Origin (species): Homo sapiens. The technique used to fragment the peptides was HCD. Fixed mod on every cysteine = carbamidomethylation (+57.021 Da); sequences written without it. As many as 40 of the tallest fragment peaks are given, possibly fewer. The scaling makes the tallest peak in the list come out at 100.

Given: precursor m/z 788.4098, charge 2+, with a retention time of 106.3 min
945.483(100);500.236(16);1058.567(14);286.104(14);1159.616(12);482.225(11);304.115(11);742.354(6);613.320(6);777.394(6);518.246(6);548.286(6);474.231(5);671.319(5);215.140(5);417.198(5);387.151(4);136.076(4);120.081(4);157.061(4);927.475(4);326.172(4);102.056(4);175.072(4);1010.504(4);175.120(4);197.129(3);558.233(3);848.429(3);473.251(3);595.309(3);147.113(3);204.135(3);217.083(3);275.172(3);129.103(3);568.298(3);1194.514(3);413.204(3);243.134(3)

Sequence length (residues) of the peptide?
Number of residues: 15.

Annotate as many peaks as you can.
129.103	y1-H2O
147.113	y1
157.061	b2-H2O
175.072	b2
197.129	internal LT-H2O
204.135	y2
215.140	internal LT
217.083	internal SQ(deam)
243.134	internal Q(deam)L
275.172	y3
286.104	b3-H2O
304.115	b3
417.198	b4
500.236	b5-H2O
518.246	b5
548.286	y5
558.233	internal PATQC
613.320	b6-H2O
671.319	internal PATQCL
777.394	y7
848.429	y8
927.475	y9-H2O
945.483	y9
1058.567	y10
1159.616	y11

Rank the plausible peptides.
#1 SSQ(deam)LTLPATQCLAGK (0.99)

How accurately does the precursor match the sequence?
The error is +4.8 ppm relative to the theoretical m/z of 788.4060.